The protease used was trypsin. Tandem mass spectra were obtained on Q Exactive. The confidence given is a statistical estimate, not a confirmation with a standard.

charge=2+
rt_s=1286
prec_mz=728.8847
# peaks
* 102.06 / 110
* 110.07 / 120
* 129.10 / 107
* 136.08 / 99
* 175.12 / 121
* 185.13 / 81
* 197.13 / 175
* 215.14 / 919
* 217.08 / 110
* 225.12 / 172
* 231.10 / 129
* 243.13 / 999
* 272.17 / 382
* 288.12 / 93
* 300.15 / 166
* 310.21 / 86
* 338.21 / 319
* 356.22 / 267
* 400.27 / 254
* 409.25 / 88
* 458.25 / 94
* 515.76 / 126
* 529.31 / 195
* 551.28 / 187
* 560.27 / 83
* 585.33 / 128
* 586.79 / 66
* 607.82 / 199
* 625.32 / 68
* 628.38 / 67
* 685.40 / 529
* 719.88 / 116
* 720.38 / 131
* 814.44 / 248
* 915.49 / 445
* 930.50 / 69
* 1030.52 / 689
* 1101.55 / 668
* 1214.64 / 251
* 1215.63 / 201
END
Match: ELLADTEGVEKPR - almost certain, 99%
Modifications: none
Monoisotopic mass: 1455.7569 Da
Backbone bonds with an ion: 11 of 12
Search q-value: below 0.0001
Peak identities: a1 at 102.06 | y1 at 175.12 | internal LA at 185.13 | a2 at 215.14 | internal DT at 217.08 | b2-H2O at 225.12 | internal TE at 231.10 | b2 at 243.13 | y2 at 272.17 | internal ADT at 288.12 | internal LAD at 300.15 | b3-H2O at 338.21 | b3 at 356.22 | y3 at 400.27 | b4-H2O at 409.25 | y8^2 at 458.25 | y9^2 at 515.76 | y4 at 529.31 | y10^2 at 551.28 | y11^2 at 607.82 | b6-H2O at 625.32 | y5 at 628.38 | y6 at 685.40 | prec-H2O^2 at 719.88 | prec-NH3^2 at 720.38 | y7 at 814.44 | y8 at 915.49 | y9 at 1030.52 | y10 at 1101.55 | y11 at 1214.64